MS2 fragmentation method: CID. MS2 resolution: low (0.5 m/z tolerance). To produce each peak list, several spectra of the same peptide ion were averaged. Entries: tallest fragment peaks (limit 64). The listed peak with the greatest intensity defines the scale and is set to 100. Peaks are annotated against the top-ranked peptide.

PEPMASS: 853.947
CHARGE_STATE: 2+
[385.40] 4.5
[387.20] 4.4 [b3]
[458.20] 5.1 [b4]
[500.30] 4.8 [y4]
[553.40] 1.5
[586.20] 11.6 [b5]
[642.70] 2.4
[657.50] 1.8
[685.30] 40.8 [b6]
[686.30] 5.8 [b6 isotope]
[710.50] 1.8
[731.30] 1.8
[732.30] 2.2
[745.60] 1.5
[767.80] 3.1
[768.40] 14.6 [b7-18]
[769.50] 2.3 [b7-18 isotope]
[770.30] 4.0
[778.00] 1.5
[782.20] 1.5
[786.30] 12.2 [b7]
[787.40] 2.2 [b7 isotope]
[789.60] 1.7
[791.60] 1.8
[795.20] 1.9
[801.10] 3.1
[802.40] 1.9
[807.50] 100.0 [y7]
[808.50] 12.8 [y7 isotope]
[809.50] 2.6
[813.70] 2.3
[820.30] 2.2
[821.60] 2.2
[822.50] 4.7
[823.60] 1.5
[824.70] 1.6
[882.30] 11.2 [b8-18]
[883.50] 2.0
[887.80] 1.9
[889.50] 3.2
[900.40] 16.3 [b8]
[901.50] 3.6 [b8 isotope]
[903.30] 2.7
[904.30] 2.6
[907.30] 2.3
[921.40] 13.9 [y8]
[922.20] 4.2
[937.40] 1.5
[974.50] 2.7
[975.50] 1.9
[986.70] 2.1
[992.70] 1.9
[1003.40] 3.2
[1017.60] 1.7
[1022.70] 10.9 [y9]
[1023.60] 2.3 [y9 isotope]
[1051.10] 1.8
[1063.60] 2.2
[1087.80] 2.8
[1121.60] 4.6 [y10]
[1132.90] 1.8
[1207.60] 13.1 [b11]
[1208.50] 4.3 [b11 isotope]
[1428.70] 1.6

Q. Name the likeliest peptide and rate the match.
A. Q[-17.0265]QFAQVTNPPIDPLR 99%

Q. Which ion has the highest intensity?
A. m/z 807.50 corresponds to y7, i.e. the last 7 residues (PPIDPLR), charge 1+.

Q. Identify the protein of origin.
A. Glutamate synthase [NADPH] large chain (gltB, P09831), residues 508 to 522.

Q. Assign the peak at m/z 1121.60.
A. Peak m/z 1121.60 -> y10: the last 10 residues (VTNPPIDPLR), charge 1+.

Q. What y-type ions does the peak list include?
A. y4, y7, y8, y9 and y10.